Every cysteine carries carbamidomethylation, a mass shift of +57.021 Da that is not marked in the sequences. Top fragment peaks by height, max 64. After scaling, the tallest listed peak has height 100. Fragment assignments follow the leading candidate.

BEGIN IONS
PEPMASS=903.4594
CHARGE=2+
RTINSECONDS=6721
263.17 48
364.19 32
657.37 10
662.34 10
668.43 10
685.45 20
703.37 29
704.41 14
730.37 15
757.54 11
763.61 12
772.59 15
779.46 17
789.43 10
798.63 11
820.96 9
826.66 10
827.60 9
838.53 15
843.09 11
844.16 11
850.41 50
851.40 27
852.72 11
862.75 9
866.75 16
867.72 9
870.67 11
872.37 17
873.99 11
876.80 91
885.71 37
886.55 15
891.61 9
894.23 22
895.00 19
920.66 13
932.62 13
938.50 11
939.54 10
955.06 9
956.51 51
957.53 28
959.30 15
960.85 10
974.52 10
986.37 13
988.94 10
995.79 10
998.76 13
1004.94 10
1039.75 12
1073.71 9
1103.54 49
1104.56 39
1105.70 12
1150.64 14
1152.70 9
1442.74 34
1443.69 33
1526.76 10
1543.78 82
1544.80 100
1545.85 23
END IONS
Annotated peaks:
263.17	y2
364.19	y3
662.34	y6
850.41	y8
1103.54	y11
703.37	b7
956.51	b10
1442.74	b15
1543.78	b16
938.50	b10-H2O
1526.76	b16-NH3
704.41	b7 iso1
851.40	y8 iso1
957.53	b10 iso1
1104.56	y11 iso1
1443.69	b15 iso1
Peptide matches:
- VLATTGCPGVSTQGLTPF [very likely, 90%]
PTMs: only the fixed ones
Theoretical neutral mass: 1804.9029 Da
Cleavages seen: 5 of 17
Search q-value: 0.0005
From protein: IgGFc-binding protein (FCGBP, Q9Y6R7)
Organism: Homo sapiens
Measured neutral mass: 1804.904 Da

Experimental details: Species of origin: Homo sapiens. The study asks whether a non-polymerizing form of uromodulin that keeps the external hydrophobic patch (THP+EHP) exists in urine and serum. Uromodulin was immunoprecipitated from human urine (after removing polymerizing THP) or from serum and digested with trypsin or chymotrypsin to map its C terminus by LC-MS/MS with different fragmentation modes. Conditions of this sample: method: Orbitrap Fusion Lumos, chymotrypsin digest, CID. Digestion enzyme: chymotrypsin. Fragmentation used: CID. MS2 resolution: low (0.5 m/z tolerance).